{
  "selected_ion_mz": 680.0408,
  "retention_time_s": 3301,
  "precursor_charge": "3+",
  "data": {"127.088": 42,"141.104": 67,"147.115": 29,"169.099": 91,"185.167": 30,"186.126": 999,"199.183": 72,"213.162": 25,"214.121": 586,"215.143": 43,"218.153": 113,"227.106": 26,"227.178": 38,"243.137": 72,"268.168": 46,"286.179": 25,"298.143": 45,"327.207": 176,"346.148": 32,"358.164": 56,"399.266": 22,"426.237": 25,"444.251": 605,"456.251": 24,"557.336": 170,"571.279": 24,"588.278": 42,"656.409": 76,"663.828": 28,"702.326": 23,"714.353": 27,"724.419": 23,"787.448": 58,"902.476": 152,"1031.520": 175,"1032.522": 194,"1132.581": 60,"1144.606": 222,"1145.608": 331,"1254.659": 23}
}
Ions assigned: 724.419 [y6+], 663.828 [y12++], 714.353 [y13++ +T], 215.143 [b2+ +LT], 286.179 [b3+ +A], 399.266 [b4+ +L], 268.168 [b3-H2O+]
Plausible peptides:
1. LTALIVTSN[+0.9840]GDEVVEALHR (favoured, 80%)
2. something unlisted (outside chance, 20%)
Observed mass: 2037.101 Da

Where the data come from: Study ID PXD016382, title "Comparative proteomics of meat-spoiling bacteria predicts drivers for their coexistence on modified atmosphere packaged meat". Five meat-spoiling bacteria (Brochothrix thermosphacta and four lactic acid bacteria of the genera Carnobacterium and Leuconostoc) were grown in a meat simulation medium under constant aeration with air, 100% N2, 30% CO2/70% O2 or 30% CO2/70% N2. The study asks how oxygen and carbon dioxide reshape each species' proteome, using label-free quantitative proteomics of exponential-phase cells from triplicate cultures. Conditions of this sample: material: bacterial cells; medium: meat simulation medium; time: exponential growth phase. Proteins were cut into peptides with trypsin. Instrument and fragmentation method: Q Exactive HF-X, HCD.